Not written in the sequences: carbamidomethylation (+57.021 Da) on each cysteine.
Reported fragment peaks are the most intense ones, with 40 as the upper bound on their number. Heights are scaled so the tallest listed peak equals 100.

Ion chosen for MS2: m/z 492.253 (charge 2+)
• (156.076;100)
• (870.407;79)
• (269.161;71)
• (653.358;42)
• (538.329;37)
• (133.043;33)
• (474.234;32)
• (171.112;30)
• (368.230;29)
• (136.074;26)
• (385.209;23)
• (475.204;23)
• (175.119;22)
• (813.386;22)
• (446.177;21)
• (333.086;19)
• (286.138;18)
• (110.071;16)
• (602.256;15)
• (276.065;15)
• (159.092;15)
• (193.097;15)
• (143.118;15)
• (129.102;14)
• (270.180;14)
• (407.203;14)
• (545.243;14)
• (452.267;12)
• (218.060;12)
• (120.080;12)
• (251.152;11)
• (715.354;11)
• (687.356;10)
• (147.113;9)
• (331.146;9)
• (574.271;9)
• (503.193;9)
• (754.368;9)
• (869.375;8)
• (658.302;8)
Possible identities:
  LGCDGLVIH	confident
Modifications: only the fixed ones
Share of listed intensity explained: 72%
Bond coverage: 8 of 8
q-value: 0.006
Termini: one end was not made by the enzyme
Order taken from the database: none
Peak assignments:
• (156.076;100) <y1>
• (870.407;79) <y8>
• (269.161;71) <y2>
• (653.358;42) <y6>
• (538.329;37) <y5>
• (133.043;33) <immonium C(cam)>
• (474.234;32) <none>
• (171.112;30) <b2>
• (368.230;29) <y3>
• (136.074;26) <none>
• (385.209;23) <internal DGLV>
• (475.204;23) <none>
• (175.119;22) <none>
• (813.386;22) <y7>
• (446.177;21) <b4>
• (333.086;19) <internal GCD>
• (286.138;18) <internal DGL>
• (110.071;16) <immonium H>
• (602.256;15) <none>
• (276.065;15) <internal CD>
• (159.092;15) <none>
• (193.097;15) <none>
• (143.118;15) <a2>
• (129.102;14) <none>
• (270.180;14) <internal GLV>
• (407.203;14) <y7^2>
• (545.243;14) <none>
• (452.267;12) <none>
• (218.060;12) <internal GC>
• (120.080;12) <none>
• (251.152;11) <y2-18>
• (715.354;11) <b7>
• (687.356;10) <none>
• (147.113;9) <none>
• (331.146;9) <b3>
• (574.271;9) <none>
• (503.193;9) <b5>
• (754.368;9) <none>
• (869.375;8) <none>
• (658.302;8) <none>

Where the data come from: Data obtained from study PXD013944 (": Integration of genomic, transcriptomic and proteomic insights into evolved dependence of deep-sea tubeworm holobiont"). The sample: organism: Paraescarpia echinospica with endosymbiont; material: trophosome; setting: deep-sea cold seep. Digested with trypsin. The instrument used was LTQ Orbitrap.